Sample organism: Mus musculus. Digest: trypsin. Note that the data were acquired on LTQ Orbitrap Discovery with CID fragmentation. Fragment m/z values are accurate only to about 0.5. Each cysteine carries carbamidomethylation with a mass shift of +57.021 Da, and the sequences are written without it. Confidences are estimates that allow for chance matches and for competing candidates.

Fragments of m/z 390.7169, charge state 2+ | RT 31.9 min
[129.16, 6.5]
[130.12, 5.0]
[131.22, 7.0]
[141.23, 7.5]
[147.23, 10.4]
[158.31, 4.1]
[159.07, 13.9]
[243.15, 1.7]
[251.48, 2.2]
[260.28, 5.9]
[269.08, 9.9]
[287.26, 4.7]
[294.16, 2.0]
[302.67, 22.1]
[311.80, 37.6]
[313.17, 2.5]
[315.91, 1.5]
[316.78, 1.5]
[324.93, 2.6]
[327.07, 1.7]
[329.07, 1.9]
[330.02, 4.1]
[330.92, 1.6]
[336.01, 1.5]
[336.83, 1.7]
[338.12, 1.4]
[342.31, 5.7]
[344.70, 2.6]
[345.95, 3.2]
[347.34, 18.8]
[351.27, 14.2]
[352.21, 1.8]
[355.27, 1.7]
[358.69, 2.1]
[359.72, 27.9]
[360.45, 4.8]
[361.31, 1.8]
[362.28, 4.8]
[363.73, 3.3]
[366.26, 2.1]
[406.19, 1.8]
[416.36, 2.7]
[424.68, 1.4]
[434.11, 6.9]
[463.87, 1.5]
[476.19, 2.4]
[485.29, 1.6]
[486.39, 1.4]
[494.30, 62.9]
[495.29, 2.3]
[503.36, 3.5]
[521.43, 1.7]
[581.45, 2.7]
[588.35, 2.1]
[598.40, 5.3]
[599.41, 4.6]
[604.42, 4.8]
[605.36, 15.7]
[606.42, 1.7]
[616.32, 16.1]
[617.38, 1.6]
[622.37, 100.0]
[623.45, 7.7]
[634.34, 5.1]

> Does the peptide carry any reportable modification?
No reportable modification.

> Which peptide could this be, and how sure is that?
GTQFSLK
ID confidence: 0.99

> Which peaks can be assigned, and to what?
147.23 -> y1; 260.28 -> y2; 347.34 -> y3; 494.30 -> y4; 622.37 -> y5; 311.80 -> y5++; 159.07 -> b2; 287.26 -> b3; 634.34 -> b6; 129.16 -> y1-H2O; 604.42 -> y5-H2O; 605.36 -> y5-NH3; 302.67 -> y5-H2O++; 269.08 -> b3-H2O; 616.32 -> b6-H2O; 495.29 -> y4 isotope; 606.42 -> y5-NH3 isotope; 623.45 -> y5 isotope

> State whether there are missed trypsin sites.
The peptide contains none.

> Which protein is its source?
Ig kappa chain V-V region MOPC 149 (P01636), residues 68 to 74 (other genes whose proteins hold it: 3).

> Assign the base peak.
The peak at m/z 622.37 is y5: the last 5 residues (QFSLK), charge 1+.

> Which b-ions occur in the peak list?
b2, b3 and b6.